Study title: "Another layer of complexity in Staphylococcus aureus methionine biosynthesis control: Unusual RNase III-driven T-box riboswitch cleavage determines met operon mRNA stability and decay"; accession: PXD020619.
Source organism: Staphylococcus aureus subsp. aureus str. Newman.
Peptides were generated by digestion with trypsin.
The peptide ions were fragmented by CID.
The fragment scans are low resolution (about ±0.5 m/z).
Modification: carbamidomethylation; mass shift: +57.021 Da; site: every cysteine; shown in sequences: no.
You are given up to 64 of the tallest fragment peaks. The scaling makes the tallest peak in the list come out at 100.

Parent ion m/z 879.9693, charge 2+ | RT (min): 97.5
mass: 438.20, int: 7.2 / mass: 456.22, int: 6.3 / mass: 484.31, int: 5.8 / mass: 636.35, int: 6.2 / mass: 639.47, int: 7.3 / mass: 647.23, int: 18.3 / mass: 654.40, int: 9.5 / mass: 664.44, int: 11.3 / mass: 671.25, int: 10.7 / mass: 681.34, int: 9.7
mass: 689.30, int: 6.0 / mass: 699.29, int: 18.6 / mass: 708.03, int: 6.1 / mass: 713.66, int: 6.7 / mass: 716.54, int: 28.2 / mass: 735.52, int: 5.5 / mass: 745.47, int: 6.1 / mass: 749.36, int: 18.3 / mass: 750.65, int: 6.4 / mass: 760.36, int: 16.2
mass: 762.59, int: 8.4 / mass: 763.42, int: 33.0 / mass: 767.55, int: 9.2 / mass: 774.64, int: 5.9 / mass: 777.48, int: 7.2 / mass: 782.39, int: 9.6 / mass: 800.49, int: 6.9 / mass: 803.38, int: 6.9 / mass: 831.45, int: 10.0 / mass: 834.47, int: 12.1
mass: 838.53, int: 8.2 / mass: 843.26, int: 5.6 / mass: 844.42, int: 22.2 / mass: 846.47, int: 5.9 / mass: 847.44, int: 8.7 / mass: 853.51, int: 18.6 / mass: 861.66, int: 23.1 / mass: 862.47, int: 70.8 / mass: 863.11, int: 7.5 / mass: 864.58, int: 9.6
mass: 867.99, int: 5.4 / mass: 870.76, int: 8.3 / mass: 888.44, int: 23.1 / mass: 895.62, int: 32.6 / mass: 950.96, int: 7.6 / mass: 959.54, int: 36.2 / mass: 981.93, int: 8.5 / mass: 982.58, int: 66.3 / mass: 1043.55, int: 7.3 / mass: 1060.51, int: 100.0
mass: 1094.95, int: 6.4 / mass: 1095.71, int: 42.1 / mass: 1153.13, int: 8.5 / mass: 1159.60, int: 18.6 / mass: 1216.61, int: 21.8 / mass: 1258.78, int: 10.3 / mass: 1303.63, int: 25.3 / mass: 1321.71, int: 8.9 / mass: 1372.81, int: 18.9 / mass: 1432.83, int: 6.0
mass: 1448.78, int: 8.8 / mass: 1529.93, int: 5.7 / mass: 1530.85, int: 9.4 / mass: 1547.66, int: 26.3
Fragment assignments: 484.31 b5-NH3, 636.35 a6, 639.47 y6, 647.23 b6-NH3, 664.44 b6, 750.65 y7-NH3, 760.36 b7-NH3, 767.55 y7, 777.48 b7, 838.53 y8, 846.47 b8-H2O, 847.44 b8-NH3, 864.58 b8, 895.62 y9, 982.58 y10, 1095.71 y11, 1216.61 b12-H2O, 1258.78 y12, 1372.81 y13, 1448.78 b14, 1529.93 b15-H2O, 1530.85 b15-NH3
Sequence: MLAANYLSGAQNTLVGK[Label:13C(6)15N(2)] 0.99
Mods: a heavy SILAC label on K17
Elemental formula: C70[13C]6H127N19[15N]2O24S
Calculated mass: 1757.9226 Da
Matched intensity: 33%
Cleavages seen: 9 of 16
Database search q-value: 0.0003
From protein: Methionyl-tRNA formyltransferase (fmt, A6QGB6)
Species: Staphylococcus aureus
Precursor neutral mass: 1757.924 Da
Order not shown by the fragments: M1-A4, N12-L14, V15-K17